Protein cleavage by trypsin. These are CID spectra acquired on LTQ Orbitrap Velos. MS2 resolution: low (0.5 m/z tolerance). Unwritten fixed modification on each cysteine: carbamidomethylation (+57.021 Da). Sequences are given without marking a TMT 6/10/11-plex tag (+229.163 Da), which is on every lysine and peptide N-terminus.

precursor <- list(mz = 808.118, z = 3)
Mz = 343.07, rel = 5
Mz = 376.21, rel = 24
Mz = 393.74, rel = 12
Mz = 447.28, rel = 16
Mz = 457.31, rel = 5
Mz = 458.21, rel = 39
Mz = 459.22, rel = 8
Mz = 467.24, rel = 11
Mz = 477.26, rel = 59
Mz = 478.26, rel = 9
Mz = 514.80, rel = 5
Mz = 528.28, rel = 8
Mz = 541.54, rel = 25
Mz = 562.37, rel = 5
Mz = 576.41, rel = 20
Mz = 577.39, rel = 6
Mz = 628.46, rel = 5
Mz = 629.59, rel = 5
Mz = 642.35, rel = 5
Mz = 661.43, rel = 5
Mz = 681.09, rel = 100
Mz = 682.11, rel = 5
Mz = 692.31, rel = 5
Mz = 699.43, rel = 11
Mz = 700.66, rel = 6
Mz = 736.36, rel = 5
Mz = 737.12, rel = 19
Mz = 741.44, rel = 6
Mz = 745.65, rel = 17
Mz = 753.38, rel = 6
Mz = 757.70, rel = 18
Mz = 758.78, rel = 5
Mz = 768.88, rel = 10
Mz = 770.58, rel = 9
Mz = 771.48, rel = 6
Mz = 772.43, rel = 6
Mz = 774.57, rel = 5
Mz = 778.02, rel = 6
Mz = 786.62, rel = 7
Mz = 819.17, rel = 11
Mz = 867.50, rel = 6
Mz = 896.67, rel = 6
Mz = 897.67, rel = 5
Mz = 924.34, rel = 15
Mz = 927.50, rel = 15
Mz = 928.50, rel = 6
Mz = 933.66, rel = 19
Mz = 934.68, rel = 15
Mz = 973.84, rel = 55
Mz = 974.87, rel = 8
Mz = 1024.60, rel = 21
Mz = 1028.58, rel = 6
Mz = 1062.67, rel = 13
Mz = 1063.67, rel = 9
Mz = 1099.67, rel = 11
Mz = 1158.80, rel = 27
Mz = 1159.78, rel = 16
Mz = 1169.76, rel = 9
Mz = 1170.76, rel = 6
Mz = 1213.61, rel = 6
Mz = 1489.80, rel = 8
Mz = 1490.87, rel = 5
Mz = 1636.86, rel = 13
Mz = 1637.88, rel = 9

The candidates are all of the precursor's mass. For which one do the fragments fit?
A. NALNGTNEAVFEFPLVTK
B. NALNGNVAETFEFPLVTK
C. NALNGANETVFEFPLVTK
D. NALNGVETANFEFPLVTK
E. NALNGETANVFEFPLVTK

Selected: D, NALNGVETANFEFPLVTK. How many b and y ions match? 14 for A, 14 for B, 15 for C, 17 for D and 14 for E.

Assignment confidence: 0.99
Identified fragments:
| m/z | ion |
|---|---|
| 376.21 | y1+ |
| 393.74 | y5++ |
| 467.24 | y6++ |
| 477.26 | y2+ |
| 478.26 | y2+ iso1 |
| 514.80 | b8++ |
| 528.28 | b3+ |
| 541.54 | b9-H2O++ |
| 576.41 | y3+ |
| 577.39 | y3+ iso1 |
| 642.35 | b4+ |
| 681.09 | b11++ |
| 699.43 | b5+ |
| 736.36 | b12-H2O++ |
| 745.65 | b12++ |
| 770.58 | a6+ |
| 786.62 | y5+ |
| 819.17 | b13++ |
| 867.50 | b14++ |
| 924.34 | b15++ |
| 927.50 | b7+ |
| 928.50 | b7+ iso1 |
| 933.66 | y6+ |
| 973.84 | b16++ |
| 1028.58 | b8+ |
| 1062.67 | y7+ |
| 1063.67 | y7+ iso1 |
| 1099.67 | b9+ |
| 1213.61 | b10+ |
| 1489.80 | b12+ |
| 1490.87 | b12+ iso1 |
| 1636.86 | b13+ |
| 1637.88 | b13+ iso1 |